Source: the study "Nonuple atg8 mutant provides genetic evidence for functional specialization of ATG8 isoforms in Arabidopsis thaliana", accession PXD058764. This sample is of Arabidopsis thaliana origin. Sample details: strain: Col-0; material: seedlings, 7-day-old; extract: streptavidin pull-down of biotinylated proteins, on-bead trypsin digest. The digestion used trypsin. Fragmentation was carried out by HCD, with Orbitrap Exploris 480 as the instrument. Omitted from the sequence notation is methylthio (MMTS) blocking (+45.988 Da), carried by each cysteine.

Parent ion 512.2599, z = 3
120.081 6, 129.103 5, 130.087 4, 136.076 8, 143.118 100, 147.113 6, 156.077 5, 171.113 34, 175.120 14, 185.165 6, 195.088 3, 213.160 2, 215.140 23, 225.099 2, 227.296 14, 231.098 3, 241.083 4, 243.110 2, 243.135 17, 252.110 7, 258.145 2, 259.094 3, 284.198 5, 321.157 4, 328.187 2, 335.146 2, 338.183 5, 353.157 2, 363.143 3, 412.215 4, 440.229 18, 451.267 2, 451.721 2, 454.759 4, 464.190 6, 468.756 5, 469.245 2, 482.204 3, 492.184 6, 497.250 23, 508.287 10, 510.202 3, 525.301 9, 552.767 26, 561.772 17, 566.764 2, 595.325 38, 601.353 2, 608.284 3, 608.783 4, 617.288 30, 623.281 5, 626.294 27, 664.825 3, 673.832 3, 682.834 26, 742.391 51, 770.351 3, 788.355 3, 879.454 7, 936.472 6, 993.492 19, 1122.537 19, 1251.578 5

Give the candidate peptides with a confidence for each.
* AVLEEGGHFSGIYR, 99%

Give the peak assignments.
120.081 → imm F
136.076 → imm Y
143.118 → a(2)+
171.113 → b(2)+
175.120 → y(1)+
185.165 → VL-CO internal
195.088 → GH internal
213.160 → VL internal
215.140 → LE-CO internal
231.098 → EE-CO internal
241.083 → EE-H2O internal
243.135 → LE internal
252.110 → GGH internal
258.145 → SGI internal
259.094 → EE internal
284.198 → b(3)+
321.157 → y(2)-NH3+
338.183 → y(2)+
440.229 → y(7)++
451.267 → y(3)+
497.250 → y(9)++
508.287 → y(4)+
552.767 → y(10)-H2O++
561.772 → y(10)++
595.325 → y(5)+
617.288 → y(11)-H2O++
626.294 → y(11)++
673.832 → y(12)-H2O++
682.834 → y(12)++
742.391 → y(6)+
879.454 → y(7)+
936.472 → y(8)+
993.492 → y(9)+
1122.537 → y(10)+
1251.578 → y(11)+